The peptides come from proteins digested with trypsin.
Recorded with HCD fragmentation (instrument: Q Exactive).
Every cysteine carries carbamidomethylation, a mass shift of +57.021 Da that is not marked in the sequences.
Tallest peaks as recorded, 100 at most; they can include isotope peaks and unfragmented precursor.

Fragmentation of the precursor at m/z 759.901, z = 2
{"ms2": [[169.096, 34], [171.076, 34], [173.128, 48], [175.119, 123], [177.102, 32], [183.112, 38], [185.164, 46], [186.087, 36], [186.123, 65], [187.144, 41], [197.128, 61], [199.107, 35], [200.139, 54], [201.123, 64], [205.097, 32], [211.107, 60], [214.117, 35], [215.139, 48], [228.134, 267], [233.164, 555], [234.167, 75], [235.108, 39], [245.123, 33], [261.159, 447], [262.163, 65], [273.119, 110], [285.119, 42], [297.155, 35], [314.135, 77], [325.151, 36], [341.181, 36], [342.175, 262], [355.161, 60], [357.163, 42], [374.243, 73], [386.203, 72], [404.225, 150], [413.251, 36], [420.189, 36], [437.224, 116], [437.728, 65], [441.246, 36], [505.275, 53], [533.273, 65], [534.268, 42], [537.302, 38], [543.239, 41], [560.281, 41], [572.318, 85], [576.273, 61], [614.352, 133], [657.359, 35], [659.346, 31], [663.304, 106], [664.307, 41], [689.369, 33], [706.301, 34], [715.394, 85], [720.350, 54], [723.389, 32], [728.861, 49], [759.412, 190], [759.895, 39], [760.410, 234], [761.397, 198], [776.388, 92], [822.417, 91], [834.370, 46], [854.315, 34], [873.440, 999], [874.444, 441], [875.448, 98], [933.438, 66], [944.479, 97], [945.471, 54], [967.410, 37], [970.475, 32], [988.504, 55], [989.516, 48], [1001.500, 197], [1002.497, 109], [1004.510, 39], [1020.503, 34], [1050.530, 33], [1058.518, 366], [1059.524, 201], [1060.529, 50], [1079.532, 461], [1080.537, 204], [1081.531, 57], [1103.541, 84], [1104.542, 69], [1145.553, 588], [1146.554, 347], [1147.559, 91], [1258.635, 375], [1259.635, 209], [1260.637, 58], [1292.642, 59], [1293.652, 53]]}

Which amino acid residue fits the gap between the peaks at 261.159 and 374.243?
The separation is 113.084, consistent with leucine or isoleucine (L/I) at residue mass 113.084.

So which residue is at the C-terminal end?
The residue is arginine (R).

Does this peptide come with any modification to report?
No modifications to list.

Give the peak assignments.
y1 +R	175.119
y3 +TQ	404.225
y5 +GD	576.273
y6 +S	663.304
y7 +L	776.388
y8 +P	873.440
y8^2	437.224
y9 +A	944.479
y10 +G	1001.500
y11 +G	1058.518
y12 +S	1145.553
y13 +L	1258.635
b2 +FI	261.159
b3 +L	374.243
a2	233.164
precursor^2	759.895
int. AP	169.096
int. LS-28	173.128
int. LS-18	183.112
int. GGA	186.087
int. LS	201.123
int. SGGA	273.119
a2 M+1	234.167
b2 M+1	262.163
y8^2 M+1	437.728
y6 M+1	664.307
y8 M+1	874.444
y8 M+2	875.448
y10 M+1	1002.497
y11 M+1	1059.524
y11 M+2	1060.529
y12 M+1	1146.554
y12 M+2	1147.559
y13 M+1	1259.635
y13 M+2	1260.637

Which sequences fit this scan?
FILSGGAPLSGDTQR
P(correct): 99%